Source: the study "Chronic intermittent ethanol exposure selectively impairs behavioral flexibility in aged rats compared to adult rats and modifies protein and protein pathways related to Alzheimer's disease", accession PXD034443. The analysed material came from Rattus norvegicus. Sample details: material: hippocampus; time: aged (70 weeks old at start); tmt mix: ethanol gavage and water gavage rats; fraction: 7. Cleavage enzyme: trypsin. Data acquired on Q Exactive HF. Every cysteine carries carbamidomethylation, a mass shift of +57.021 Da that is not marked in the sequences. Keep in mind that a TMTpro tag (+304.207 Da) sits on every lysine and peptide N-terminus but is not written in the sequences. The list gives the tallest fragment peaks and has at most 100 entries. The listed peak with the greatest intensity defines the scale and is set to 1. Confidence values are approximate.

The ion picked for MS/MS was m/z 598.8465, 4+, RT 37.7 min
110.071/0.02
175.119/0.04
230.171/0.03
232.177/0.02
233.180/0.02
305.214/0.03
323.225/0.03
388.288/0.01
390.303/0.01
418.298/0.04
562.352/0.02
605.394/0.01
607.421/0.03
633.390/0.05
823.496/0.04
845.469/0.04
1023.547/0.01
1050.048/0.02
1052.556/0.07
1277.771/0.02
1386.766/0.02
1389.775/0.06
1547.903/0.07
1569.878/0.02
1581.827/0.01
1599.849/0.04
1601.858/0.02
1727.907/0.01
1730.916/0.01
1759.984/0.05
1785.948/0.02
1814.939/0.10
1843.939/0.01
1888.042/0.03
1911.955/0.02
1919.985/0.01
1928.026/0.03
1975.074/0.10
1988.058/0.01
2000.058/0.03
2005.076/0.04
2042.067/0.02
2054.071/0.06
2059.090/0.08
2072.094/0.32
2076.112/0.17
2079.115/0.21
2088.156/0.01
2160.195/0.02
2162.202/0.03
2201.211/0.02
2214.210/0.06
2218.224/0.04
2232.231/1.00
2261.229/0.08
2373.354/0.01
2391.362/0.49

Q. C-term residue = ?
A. Arginine [R].

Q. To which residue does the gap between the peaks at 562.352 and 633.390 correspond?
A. Here the gap is 71.038, a match for alanine (A) with its residue mass of 71.037.

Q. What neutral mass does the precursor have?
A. 2391.357 Da, calculated as (m/z − 1.00728) × 4.

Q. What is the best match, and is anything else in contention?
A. {"ISGAPDKYESEKR": 0.99}

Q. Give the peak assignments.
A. {"175.119": "y1", "305.214": "cleaved tag", "390.303": "a1", "418.298": "b1", "562.352": "b3", "605.394": "a4", "607.421": "y2", "633.390": "b4", "823.496": "y4", "845.469": "b6", "1277.771": "b7", "1547.903": "y7", "1569.878": "b9", "1759.984": "y9", "1785.948": "b11", "1888.042": "y11", "1975.074": "y12", "2201.211": "b12-NH3"}

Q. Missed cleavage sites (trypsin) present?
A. Yes, 2: after K7 and K12.